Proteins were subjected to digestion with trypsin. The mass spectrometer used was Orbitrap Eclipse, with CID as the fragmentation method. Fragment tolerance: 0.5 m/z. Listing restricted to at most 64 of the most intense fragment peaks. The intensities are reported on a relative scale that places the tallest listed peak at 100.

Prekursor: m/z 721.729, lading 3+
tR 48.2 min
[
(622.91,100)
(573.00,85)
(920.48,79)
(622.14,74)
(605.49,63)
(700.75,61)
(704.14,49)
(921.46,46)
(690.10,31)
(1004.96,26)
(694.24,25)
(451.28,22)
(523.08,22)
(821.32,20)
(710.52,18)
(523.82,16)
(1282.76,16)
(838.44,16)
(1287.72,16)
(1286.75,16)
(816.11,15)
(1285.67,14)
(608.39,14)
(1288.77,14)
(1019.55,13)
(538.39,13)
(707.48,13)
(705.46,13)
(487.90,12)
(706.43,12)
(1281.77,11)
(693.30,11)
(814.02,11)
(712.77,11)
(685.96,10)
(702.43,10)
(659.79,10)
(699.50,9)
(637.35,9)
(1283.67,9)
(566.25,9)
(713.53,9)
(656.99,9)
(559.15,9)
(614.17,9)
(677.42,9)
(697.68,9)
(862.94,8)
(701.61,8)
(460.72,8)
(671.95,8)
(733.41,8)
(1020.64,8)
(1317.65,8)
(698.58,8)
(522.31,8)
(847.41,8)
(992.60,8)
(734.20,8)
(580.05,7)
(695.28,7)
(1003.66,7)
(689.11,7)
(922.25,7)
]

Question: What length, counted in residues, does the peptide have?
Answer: 15 residues long.

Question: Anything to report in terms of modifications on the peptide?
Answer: Yes. Present: a TMTpro tag on the N-terminus and a TMTpro tag on K15.

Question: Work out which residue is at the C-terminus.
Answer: Lysine, i.e. K.

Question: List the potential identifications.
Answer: [+304.2071]-MVSQSHAVVPEGADK[+304.2071], near certain

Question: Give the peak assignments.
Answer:
y1+	451.28
y6++	460.72
b6++	487.90
y2+	566.25
b8++	573.00
b9++ or b3+	622.14
y3+	637.35
y4+	694.24
y4+ iso1	695.28
y11++	707.48
y6+	920.48
y6+ iso1	921.46
y7+	1019.55
y7+ iso1	1020.64

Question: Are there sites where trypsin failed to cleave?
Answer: Zero.

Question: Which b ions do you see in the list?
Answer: b6 and b8.